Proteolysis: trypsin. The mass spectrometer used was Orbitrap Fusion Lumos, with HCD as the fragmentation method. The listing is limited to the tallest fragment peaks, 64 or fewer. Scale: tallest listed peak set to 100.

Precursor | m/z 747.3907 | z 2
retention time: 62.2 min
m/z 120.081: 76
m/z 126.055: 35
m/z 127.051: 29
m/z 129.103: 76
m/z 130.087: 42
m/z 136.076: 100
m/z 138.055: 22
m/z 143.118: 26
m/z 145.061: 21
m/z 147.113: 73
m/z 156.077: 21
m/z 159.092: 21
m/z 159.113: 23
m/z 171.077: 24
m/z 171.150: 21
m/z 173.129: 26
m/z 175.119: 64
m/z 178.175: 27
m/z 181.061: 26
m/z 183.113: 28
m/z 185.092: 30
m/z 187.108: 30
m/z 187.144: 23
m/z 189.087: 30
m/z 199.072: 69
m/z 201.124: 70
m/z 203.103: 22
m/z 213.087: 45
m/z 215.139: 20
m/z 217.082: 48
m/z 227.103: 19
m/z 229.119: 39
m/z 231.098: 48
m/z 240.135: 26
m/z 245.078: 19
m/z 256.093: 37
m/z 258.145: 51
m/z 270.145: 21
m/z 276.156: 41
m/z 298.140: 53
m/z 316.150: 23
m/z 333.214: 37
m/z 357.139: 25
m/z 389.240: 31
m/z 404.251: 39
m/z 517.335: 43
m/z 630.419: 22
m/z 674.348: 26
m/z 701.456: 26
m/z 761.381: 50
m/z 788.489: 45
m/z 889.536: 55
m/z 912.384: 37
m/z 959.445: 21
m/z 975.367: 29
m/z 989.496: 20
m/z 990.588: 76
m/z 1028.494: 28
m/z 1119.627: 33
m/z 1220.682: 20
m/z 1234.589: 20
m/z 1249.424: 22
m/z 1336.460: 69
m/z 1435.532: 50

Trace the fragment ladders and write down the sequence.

For precursor m/z 747.3907 and charge 2+: neutral mass 1492.767 Da.

Start at 19.018 (water plus a proton) and follow the y series from the C-terminus:
y1 147.113: +128.095 = K
y3 333.214: +186.101 = a mass that would fit S + V
y4 404.251: +71.037 = A
y5 517.335: +113.084 = L/I
y6 630.419: +113.084 = L/I
y7 701.456: +71.037 = A
y8 788.489: +87.033 = S
y9 889.536: +101.047 = T
y10 990.588: +101.052 = T
y11 1119.627: +129.039 = E
y12 1220.682: +101.055 = T
Remainder from the last y ion to MH+: 273.09 = a mass that would fit S + W

These singly charged ions give only part of the sequence: <273.09>TETTSALLA<186.101>K. L = Leu or Ile.

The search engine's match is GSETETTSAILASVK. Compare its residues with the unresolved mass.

GSE accounts for the 273.09 gap (calc. 273.096).
SV accounts for the 186.101 gap (calc. 186.100).
The whole peptide comes to 1492.762 Da, against 1492.767 measured.

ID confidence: 99%
Identified fragments: {"990.588": "y10", "129.103": "y1-H2O", "147.113": "y1", "889.536": "y9", "258.145": "int. ASV", "788.489": "y8", "517.335": "y5", "130.087": "y1-NH3", "404.251": "y4", "256.093": "b3-H2O", "333.214": "y3", "1119.627": "y11", "127.051": "b2-H2O", "701.456": "y7", "240.135": "int. ASV-H2O", "357.139": "b4-H2O", "630.419": "y6", "145.061": "b2", "1220.682": "y12"}